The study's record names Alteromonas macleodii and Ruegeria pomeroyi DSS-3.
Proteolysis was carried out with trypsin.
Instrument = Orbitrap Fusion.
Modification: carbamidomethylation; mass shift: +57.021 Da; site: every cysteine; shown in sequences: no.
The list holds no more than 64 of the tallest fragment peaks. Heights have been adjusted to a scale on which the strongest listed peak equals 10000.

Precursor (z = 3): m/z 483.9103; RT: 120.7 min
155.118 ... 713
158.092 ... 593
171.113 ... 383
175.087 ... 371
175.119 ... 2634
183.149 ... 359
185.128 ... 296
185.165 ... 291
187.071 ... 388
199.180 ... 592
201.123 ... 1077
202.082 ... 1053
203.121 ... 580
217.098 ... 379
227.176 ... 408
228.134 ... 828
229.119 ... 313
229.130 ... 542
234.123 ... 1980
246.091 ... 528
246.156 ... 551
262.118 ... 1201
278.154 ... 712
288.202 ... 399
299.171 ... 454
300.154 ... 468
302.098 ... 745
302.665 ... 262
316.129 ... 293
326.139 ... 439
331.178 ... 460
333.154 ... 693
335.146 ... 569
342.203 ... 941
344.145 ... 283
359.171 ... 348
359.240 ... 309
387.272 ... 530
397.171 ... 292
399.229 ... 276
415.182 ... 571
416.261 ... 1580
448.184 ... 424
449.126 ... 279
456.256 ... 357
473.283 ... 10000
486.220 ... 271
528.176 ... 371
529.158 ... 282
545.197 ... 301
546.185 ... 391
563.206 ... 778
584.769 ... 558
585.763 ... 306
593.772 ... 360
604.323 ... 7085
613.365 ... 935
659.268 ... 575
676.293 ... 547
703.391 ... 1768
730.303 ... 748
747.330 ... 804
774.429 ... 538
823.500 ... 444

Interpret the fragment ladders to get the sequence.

Converting the precursor at m/z 483.9103 (3+) to neutral mass gives 1448.709 Da.

y ions: C-terminus first, starting mass water plus a proton (19.018):
y1 175.119: +156.101 = R
y2 246.156: +71.037 = A
y3 359.240: +113.084 = L/I
y4 416.261: +57.021 = G
y5 473.283: +57.022 = G
y6 604.323: +131.040 = M
y7 703.391: +99.068 = V
y8 774.429: +71.038 = A
Subtract the last y ion from the whole peptide (MH+): 675.29 = an open gap

Beginning at a proton (1.007), read the b ions from the N-terminus:
b2 262.118: +261.111 = a gap that may be F + N (this step gives no order)
b3 333.154: +71.036 = A
b4 448.184: +115.030 = D
b5 563.206: +115.022 = D
b6 676.293: +113.087 = L/I
b7 747.330: +71.037 = A

Reading, N- to C-terminus: [261.111]ADDLAVMGGLAR (unresolved stretches are given as masses). I and L are not distinguished.

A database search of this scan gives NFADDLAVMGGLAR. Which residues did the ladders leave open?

NF weighs 261.111, for the gap of 261.111.
The peptide's calculated mass is 1448.708 Da.

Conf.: near certain, 99%
Peak assignments:
ion	m/z
y1 +R	175.119
y2 +A	246.156
y3 +L	359.240
y4 +G	416.261
y5 +G	473.283
y6 +M	604.323
y6^2	302.665
y7 +V	703.391
y8 +A	774.429
b2 +NF	262.118
b3 +A	333.154
b4 +D	448.184
b5 +D	563.206
b6 +L	676.293
b7 +A	747.330
y1-NH3	158.092
y2-NH3	229.130
y5-NH3	456.256
b3-NH3	316.129
b5-H2O	545.197
b5-NH3	546.185
b6-NH3	659.268
b7-NH3	730.303
a2	234.123
internal-AV	171.113
internal-LA	185.128
internal-AD	187.071
internal-DL-CO	201.123
internal-GGL	228.134
internal-DL	229.119
internal-MGG	246.091
internal-GGLA	299.171
internal-DLA	300.154
internal-ADD	302.098
internal-DDL	344.145
internal-AVMG	359.171
internal-ADDL	415.182